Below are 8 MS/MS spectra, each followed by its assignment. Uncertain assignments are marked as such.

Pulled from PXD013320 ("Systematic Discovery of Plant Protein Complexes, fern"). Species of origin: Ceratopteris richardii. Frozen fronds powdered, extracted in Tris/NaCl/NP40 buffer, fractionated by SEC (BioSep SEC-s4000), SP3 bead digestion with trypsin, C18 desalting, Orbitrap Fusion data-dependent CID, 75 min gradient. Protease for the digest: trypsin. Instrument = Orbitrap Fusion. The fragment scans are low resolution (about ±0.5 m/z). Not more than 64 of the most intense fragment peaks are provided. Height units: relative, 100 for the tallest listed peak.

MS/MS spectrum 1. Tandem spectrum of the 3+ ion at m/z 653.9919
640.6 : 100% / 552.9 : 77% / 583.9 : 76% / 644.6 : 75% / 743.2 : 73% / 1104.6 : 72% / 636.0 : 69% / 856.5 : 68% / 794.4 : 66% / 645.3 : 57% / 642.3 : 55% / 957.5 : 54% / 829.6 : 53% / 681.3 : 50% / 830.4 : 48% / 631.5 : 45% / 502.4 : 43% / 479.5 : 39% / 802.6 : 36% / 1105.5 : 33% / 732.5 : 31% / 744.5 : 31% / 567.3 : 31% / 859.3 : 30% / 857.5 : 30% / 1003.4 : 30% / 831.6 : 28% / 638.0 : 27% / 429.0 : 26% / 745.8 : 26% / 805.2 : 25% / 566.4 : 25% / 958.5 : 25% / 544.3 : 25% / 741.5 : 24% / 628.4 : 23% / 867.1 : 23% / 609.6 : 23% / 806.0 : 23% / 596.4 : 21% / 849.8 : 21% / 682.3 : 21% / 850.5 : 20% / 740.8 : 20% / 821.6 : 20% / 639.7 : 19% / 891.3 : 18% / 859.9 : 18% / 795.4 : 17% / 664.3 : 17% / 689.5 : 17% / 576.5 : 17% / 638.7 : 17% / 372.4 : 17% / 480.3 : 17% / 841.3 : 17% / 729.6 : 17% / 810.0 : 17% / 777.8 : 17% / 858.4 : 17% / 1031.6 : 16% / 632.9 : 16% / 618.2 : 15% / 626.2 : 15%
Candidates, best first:
* THAFTNAIFYLNSFADK 99%
Backbone bonds with an ion: 7 of 16 | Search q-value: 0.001 | Cleavage: one end was not made by the enzyme
Matched peaks: [(640.6, "b11++"), (552.9, "y9++"), (583.9, "b10++"), (1104.6, "y9"), (856.5, "b8"), (794.4, "y7"), (957.5, "y8"), (681.3, "y6"), (502.4, "b9++"), (479.5, "y8++"), (1105.5, "y9 isotope"), (567.3, "y5"), (857.5, "b8 isotope"), (1003.4, "b9"), (429.0, "b8++"), (958.5, "y8 isotope"), (609.6, "y10++"), (682.3, "y6 isotope"), (795.4, "y7 isotope"), (664.3, "y6-NH3"), (372.4, "b7++"), (480.3, "y4")]

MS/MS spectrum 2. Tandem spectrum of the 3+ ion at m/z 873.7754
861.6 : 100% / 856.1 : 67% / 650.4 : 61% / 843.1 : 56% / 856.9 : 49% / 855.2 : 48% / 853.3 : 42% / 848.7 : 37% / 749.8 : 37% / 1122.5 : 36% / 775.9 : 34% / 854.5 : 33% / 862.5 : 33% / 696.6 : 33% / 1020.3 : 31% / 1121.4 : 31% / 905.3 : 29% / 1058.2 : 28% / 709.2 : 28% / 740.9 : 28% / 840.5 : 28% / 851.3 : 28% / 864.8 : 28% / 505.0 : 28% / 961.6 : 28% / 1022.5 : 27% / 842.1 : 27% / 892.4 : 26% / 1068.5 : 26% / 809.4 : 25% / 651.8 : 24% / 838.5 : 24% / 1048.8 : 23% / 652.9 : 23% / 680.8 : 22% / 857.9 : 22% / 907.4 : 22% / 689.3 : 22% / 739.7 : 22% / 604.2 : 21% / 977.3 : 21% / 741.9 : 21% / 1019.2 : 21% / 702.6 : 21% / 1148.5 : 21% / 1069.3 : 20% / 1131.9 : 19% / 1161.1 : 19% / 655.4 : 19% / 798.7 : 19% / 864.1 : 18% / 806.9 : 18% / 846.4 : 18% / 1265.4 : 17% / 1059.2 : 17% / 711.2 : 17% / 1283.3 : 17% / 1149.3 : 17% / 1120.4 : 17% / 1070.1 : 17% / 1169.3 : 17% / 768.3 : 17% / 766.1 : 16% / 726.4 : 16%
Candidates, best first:
* IAELGSHAELVSQGGTYSTLVDSQR selected as M+1 60%
Matched peaks: [(856.1, "y16++"), (749.8, "y14++"), (775.9, "b16++"), (696.6, "b14++"), (505.0, "y4"), (1068.5, "y9"), (604.2, "y5"), (1120.4, "b11")]

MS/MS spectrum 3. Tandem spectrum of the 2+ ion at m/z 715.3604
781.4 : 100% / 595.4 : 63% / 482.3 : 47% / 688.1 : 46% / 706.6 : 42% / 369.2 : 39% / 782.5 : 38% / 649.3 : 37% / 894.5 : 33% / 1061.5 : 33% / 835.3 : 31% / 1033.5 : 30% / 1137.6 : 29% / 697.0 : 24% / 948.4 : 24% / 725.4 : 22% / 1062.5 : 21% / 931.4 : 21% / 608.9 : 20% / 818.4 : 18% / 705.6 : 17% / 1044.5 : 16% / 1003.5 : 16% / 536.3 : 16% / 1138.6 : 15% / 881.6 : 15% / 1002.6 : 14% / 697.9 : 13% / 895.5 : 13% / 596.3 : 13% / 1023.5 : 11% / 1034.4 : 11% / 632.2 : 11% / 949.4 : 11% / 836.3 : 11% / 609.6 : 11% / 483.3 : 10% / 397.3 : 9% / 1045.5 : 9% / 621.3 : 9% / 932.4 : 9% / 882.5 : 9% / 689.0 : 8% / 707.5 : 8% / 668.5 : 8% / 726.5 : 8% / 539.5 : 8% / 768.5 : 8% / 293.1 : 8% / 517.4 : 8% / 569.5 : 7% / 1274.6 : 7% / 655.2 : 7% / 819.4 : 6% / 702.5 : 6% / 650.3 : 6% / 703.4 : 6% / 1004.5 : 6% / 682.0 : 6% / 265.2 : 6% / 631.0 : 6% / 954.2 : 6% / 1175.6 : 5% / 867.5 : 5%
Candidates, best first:
* YENELWLLNVH 99%
Backbone bonds with an ion: 9 of 10 | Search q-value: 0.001 | Cleavage: one end was not made by the enzyme
Matched peaks: [(781.4, "y6"), (595.4, "y5"), (482.3, "y4"), (706.6, "p-H2O++"), (369.2, "y3"), (782.5, "y6 isotope"), (649.3, "b5"), (894.5, "y7"), (1061.5, "b8"), (835.3, "b6"), (1137.6, "y9"), (948.4, "b7"), (1062.5, "b8 isotope"), (931.4, "b7-NH3"), (818.4, "b6-NH3"), (1044.5, "b8-NH3"), (536.3, "b4"), (1138.6, "y9 isotope"), (895.5, "y7 isotope"), (596.3, "y5 isotope"), (1023.5, "y8"), (632.2, "b5-NH3"), (949.4, "b7 isotope"), (836.3, "b6 isotope"), (483.3, "y4 isotope"), (1045.5, "b8-NH3 isotope"), (621.3, "a5"), (932.4, "b7-NH3 isotope"), (293.1, "b2"), (569.5, "y9++"), (1274.6, "b10"), (819.4, "b6-NH3 isotope"), (650.3, "b5 isotope"), (265.2, "a2"), (1175.6, "b9")]

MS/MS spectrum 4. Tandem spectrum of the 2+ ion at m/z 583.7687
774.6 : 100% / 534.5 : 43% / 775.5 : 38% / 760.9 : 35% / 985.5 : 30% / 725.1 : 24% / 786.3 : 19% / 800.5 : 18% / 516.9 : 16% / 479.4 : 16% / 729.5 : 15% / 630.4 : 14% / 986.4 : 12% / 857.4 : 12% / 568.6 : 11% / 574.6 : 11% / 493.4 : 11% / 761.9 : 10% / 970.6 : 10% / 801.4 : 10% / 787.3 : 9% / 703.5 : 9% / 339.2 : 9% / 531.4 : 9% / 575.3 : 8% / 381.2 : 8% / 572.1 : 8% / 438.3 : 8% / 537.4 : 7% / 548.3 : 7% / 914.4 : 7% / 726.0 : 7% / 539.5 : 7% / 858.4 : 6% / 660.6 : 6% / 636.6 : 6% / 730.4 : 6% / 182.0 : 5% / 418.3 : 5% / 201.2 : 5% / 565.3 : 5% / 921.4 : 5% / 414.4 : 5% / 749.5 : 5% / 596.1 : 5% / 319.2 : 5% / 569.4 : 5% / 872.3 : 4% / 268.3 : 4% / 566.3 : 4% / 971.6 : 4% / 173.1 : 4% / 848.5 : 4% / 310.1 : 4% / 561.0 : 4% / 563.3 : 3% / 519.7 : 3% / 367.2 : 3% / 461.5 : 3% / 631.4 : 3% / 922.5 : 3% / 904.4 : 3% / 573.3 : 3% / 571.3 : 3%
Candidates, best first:
* FDAMHAIAGAY 75%
Matched peaks: [(985.5, "b10"), (786.3, "b7"), (986.4, "b10 isotope"), (857.4, "b8"), (574.6, "p-H2O++"), (493.4, "b10++"), (787.3, "b7 isotope"), (381.2, "y4"), (914.4, "b9"), (858.4, "b8 isotope"), (182.0, "y1"), (565.3, "y6"), (310.1, "y3"), (904.4, "y9")]

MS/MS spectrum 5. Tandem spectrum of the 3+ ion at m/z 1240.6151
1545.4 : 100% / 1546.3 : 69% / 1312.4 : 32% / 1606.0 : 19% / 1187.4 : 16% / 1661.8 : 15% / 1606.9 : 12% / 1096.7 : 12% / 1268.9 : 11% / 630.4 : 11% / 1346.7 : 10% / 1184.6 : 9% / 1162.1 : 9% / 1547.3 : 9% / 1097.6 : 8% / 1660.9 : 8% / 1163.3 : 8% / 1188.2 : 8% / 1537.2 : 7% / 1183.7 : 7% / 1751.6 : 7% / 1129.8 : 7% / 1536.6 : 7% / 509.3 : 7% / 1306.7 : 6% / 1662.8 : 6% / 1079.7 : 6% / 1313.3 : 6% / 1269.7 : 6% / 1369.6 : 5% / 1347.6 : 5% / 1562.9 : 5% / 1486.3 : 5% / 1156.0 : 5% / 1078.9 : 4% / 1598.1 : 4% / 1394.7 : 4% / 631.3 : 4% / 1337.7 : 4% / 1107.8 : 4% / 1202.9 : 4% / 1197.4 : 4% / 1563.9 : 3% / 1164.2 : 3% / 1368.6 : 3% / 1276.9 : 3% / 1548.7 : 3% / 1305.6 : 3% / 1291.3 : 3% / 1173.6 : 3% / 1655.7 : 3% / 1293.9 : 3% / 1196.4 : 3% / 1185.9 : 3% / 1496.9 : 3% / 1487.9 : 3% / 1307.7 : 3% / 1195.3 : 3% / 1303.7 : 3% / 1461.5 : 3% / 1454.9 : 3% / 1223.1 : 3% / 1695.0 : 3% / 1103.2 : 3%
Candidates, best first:
* AGPALVPYTLLSPNPAPADSHTSDPGM[Oxidation]TGSGIPNSISI selected as M+1 90%
Backbone bonds with an ion: 11 of 37 | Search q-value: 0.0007
Matched peaks: [(1545.4, "b32++"), (1312.4, "y27++"), (1606.0, "y32++"), (1187.4, "b24++"), (1096.7, "b11"), (1268.9, "y26++"), (630.4, "y6"), (1346.7, "y14"), (1097.6, "b11 isotope"), (1183.7, "b12"), (1129.8, "b23++"), (509.3, "b6"), (1347.6, "y14 isotope"), (1562.9, "b16"), (1394.7, "b14"), (631.3, "y6 isotope"), (1337.7, "b27++"), (1563.9, "b16 isotope"), (1368.6, "y28++"), (1548.7, "y16")]

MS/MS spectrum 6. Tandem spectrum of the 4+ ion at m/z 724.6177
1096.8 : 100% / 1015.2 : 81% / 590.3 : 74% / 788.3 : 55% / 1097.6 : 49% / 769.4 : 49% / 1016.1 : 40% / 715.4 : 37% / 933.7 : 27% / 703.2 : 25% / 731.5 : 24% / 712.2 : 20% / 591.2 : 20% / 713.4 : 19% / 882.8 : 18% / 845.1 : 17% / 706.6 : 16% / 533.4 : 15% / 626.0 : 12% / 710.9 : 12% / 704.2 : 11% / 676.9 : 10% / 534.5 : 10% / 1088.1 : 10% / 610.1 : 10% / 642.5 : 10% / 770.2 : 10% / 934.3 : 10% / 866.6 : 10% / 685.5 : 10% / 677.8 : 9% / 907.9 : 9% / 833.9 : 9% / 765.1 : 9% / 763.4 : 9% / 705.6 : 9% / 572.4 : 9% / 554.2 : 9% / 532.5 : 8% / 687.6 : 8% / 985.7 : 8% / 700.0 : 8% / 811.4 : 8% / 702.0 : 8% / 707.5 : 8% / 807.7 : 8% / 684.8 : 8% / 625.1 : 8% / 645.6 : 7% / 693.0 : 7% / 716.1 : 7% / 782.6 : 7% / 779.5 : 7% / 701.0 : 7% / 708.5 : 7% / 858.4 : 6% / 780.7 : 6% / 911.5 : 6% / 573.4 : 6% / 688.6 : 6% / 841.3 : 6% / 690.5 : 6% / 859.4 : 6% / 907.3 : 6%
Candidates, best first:
* ELRPNAVALVDSFNHSDYYLGSTLGR selected as M+1 98%
Backbone bonds with an ion: 8 of 25 | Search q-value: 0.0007
Matched peaks: [(1096.8, "b19++"), (1015.2, "b18++"), (590.3, "y6"), (788.3, "b21+++"), (769.4, "b20+++"), (933.7, "b17++"), (703.2, "y7"), (591.2, "y6 isotope"), (533.4, "y5"), (704.2, "y7 isotope"), (610.1, "b5"), (866.6, "y8"), (532.5, "b10++"), (684.8, "y12++")]

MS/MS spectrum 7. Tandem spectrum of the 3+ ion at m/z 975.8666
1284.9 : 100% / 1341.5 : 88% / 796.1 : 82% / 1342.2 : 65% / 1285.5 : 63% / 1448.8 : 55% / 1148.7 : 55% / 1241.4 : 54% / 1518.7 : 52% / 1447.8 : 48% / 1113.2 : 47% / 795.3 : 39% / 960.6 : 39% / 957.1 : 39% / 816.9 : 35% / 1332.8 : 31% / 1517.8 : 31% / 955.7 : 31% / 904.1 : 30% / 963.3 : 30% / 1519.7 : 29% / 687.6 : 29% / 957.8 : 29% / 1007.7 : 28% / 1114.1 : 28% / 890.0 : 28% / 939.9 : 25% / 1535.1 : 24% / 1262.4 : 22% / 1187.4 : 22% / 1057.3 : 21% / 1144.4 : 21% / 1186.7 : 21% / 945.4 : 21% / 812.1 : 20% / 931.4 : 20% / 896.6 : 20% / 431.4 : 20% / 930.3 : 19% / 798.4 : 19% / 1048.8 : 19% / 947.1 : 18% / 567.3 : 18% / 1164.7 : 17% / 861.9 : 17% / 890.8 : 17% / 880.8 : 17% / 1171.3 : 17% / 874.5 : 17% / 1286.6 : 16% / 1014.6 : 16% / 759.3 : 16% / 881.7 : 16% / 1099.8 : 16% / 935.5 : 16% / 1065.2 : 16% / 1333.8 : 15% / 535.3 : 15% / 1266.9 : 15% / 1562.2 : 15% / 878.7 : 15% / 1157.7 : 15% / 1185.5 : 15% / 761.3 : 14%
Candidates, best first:
* GAGHLVPFVQPGPAFALFGTFLAGQSLPK selected as M+1 55%
Matched peaks: [(1284.9, "b26++"), (1341.5, "b27++"), (1148.7, "b23++"), (1241.4, "b25++"), (1113.2, "b22++"), (960.6, "y9"), (904.1, "b18++"), (535.3, "b6"), (878.7, "b9")]

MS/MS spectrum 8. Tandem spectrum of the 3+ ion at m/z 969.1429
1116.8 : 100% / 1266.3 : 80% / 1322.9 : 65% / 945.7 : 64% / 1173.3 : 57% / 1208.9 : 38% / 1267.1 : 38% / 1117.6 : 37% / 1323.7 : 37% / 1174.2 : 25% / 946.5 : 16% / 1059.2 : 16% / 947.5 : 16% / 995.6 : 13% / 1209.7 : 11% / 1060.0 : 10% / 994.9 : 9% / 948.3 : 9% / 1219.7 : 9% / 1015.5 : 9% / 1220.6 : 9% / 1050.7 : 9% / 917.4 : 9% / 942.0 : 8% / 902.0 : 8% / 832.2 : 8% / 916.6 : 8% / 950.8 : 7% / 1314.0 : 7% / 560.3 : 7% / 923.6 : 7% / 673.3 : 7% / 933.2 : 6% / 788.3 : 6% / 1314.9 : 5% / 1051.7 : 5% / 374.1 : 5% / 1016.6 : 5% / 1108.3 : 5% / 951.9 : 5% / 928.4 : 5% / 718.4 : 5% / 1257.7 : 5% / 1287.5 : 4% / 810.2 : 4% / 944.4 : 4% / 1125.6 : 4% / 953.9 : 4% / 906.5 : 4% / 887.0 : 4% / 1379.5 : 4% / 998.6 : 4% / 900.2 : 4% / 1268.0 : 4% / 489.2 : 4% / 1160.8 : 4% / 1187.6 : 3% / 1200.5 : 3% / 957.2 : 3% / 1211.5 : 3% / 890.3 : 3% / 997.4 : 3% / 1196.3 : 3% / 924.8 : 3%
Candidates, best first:
* M[Oxidation]ILDAIDQVGGIYLVTADHGNAEDMVK selected as M+1 90%
Backbone bonds with an ion: 11 of 26 | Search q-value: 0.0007
Matched peaks: [(1116.8, "y21++"), (1266.3, "y24++"), (1322.9, "y25++"), (945.7, "y18++"), (1173.3, "y22++"), (1208.9, "y23++"), (1059.2, "y20++"), (994.9, "y19++"), (1015.5, "b9"), (917.4, "y17++"), (832.2, "y15++"), (916.6, "b8"), (560.3, "b5"), (673.3, "b6"), (374.1, "b3"), (1016.6, "b9 isotope"), (1287.5, "y12"), (489.2, "b4")]